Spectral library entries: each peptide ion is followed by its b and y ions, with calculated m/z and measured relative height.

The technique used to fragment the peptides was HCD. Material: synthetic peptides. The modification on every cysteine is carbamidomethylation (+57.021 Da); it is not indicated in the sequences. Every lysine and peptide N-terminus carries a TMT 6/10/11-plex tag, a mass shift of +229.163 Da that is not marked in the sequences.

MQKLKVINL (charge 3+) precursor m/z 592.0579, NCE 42
132.10 | 0.118 y1
246.14 | 0.373 y2
361.21 | 1.000 b1
423.77 | 0.628 b3^2
480.31 | 0.490 b4^2
489.27 | 0.432 b2
643.45 | 0.098 y7^2
658.94 | 0.471 b5^2
707.48 | 0.294 y8^2
708.47 | 0.334 b6^2
765.01 | 0.078 b7^2
815.56 | 0.314 y5
822.04 | 0.059 b8^2
846.53 | 0.118 b3
928.64 | 0.196 y6
959.61 | 0.098 b4

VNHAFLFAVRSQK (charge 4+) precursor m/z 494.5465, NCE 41
290.67 | 0.560 b3^2
326.19 | 0.150 b4^2
329.24 | 0.180 b1
376.28 | 0.210 y1
399.73 | 0.050 b5^2
423.77 | 0.090 y5^2
442.27 | 0.050 y9^3
443.28 | 1.000 b2
456.27 | 0.020 b6^2
459.29 | 0.100 y6^2
504.33 | 0.050 y2
529.80 | 0.020 b7^2
532.82 | 0.280 y7^2
580.34 | 0.160 b3
589.37 | 0.240 y8^2
591.37 | 0.150 y3
651.38 | 0.030 b4
662.90 | 0.290 y9^2
698.42 | 0.100 y10^2
1064.64 | 0.020 y7

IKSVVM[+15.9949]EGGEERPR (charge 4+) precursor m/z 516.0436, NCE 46
175.12 | 0.670 y1
214.64 | 0.230 y3^2
272.17 | 0.720 y2
279.16 | 0.500 y4^2
343.25 | 0.280 b1
350.76 | 0.320 b2^2
372.19 | 0.070 y6^2
394.28 | 0.900 b3^2
400.70 | 0.310 y7^2
428.27 | 0.080 y3
443.81 | 1.000 b4^2
465.23 | 0.080 y8^2
493.34 | 0.550 b5^2
557.32 | 0.080 y4
743.38 | 0.050 y6
787.54 | 0.040 b3
800.40 | 0.150 y7
886.61 | 0.030 b4
929.44 | 0.080 y8

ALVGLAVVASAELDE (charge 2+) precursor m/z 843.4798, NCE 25
148.06 | 0.095 y1
263.09 | 0.175 y2
376.17 | 0.254 y3
513.36 | 0.127 b3
663.28 | 0.127 y6
683.47 | 0.222 b5
754.50 | 0.349 b6
853.57 | 1.000 b7
952.64 | 0.714 b8
1023.68 | 0.572 b9
1110.71 | 0.143 b10
1310.79 | 0.159 b12

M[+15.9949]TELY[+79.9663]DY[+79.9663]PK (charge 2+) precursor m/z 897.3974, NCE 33
376.28 | 0.430 y1
377.21 | 0.380 b1
473.33 | 0.970 y2
478.25 | 0.170 b2
607.30 | 0.270 b3
716.36 | 1.000 y3
720.38 | 0.150 b4
831.39 | 0.240 y4
963.41 | 0.100 b5
1074.41 | 0.180 y5
1078.44 | 0.370 b6
1187.50 | 0.160 y6
1316.54 | 0.040 y7
1321.47 | 0.080 b7
1417.59 | 0.150 y8

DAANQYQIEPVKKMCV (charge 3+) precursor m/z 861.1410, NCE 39
278.12 | 0.030 y2
345.20 | 1.000 b1
416.23 | 0.680 b2
487.27 | 0.690 b3
562.34 | 0.040 y5^2
601.31 | 0.670 b4
611.87 | 0.030 y6^2
660.40 | 0.220 y7^2
724.92 | 0.050 y8^2
729.37 | 0.820 b5
766.42 | 0.160 y4
781.46 | 0.010 y9^2
845.49 | 0.020 y10^2
892.44 | 0.320 b6
908.50 | 0.020 b12^2
927.03 | 0.010 y11^2
1020.49 | 0.270 b7
1083.59 | 0.020 y14^2
1123.67 | 0.090 y5
1133.58 | 0.070 b8
1222.74 | 0.020 y6
1262.62 | 0.070 b9
1319.79 | 0.150 y7
1448.84 | 0.040 y8

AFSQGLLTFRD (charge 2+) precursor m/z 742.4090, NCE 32
301.21 | 1.000 b1
448.28 | 0.333 b2
720.39 | 0.667 b5
833.47 | 0.667 b6
946.56 | 0.333 b7
1036.54 | 0.333 y9

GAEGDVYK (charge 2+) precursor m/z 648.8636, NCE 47
287.19 | 0.260 b1
358.23 | 0.230 b2
376.28 | 0.390 y1
487.27 | 0.180 b3
539.34 | 0.240 y2
544.29 | 0.060 b4
638.41 | 0.190 y3
659.32 | 1.000 b5
753.43 | 0.030 y4
758.39 | 0.120 b6
810.46 | 0.060 y5
921.45 | 0.040 b7

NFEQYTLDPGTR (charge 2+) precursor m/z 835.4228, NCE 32
175.12 | 0.040 y1
344.21 | 0.050 b1
430.24 | 1.000 y4
491.28 | 0.030 b2
620.32 | 0.070 b3
748.38 | 0.070 b4
911.45 | 0.050 b5
1012.49 | 0.040 b6
1125.58 | 0.020 b7
1240.60 | 0.380 b8

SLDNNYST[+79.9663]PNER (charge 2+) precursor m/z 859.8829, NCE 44
175.12 | 0.610 y1
304.16 | 0.130 y2
317.20 | 0.580 b1
392.16 | 0.030 y6^2
418.20 | 0.040 y3
430.29 | 0.220 b2
515.26 | 1.000 y4
545.31 | 0.680 b3
659.36 | 0.270 b4
773.40 | 0.390 b5
936.46 | 0.120 b6
1023.49 | 0.030 b7

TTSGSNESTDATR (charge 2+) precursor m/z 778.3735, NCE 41
175.12 | 0.460 y1
276.17 | 0.070 y2
331.22 | 0.270 b1
347.20 | 1.000 y3
432.27 | 0.150 b2
462.23 | 0.080 y4
519.30 | 0.090 b3
563.28 | 0.050 y5
576.32 | 0.090 b4
650.31 | 0.230 y6
663.35 | 0.180 b5
777.39 | 0.200 b6
779.35 | 0.060 y7
906.44 | 0.160 b7
993.47 | 0.090 b8
1037.45 | 0.100 y10
1124.48 | 0.110 y11
1209.54 | 0.160 b10
1225.53 | 0.090 y12

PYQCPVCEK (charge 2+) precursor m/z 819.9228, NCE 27
376.28 | 0.571 y1
490.29 | 0.428 b2
505.32 | 0.214 y2
618.34 | 0.571 b3
665.35 | 0.357 y3
764.42 | 0.143 y4
778.38 | 0.786 b4
861.47 | 1.000 y5
974.50 | 0.143 b6
1021.50 | 0.500 y6
1134.53 | 0.143 b7
1149.56 | 0.214 y7
1263.57 | 0.286 b8
1312.62 | 0.071 y8